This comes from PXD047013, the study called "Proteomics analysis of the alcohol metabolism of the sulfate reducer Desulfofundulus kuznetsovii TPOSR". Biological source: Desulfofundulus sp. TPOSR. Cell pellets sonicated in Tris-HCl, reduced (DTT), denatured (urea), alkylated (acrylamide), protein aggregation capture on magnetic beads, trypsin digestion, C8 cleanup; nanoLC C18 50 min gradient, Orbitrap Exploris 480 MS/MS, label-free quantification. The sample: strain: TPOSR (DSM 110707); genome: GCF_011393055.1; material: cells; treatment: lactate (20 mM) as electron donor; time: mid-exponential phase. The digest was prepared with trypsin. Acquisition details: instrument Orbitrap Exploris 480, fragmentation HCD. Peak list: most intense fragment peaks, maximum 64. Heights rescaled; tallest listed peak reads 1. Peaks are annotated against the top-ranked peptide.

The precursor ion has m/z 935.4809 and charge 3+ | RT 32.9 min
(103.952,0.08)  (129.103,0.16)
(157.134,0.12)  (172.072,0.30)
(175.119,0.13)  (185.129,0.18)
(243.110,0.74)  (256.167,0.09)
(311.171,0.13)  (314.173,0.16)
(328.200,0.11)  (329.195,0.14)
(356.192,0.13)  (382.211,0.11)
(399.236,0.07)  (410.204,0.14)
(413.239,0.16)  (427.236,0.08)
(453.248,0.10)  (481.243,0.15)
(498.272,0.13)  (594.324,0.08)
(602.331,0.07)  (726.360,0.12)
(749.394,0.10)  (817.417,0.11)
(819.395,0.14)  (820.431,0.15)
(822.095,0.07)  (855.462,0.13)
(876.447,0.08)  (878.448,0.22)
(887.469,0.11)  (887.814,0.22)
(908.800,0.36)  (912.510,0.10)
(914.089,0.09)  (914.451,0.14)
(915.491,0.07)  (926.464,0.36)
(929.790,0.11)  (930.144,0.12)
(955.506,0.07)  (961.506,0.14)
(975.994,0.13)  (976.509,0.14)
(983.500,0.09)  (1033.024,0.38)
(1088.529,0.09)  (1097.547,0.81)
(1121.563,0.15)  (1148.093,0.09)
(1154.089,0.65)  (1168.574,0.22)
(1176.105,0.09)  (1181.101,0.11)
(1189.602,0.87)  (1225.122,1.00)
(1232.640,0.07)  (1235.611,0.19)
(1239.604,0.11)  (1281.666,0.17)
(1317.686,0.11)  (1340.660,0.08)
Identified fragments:
  129.103 a2
  175.119 y1
  329.195 y3
  602.331 y6
  749.394 y7
  878.448 y8
  914.451 b17++
  929.790 parent-NH3+++
  1121.563 y11
  1235.611 y12
Suggested sequence: GVGM[+15.9949]DIVRNQIEQINGSVEFTTAPGR
Match confidence: strong
Competing matches: none
PTMs: oxidation on M4
Mass error: +10.2 ppm
Intensity explained: 12%
Backbone bonds with an ion: 8 of 25
From protein: Chemotaxis protein CheA (SAMN02745219_02756, A0A1M6K131)
Location: 544-569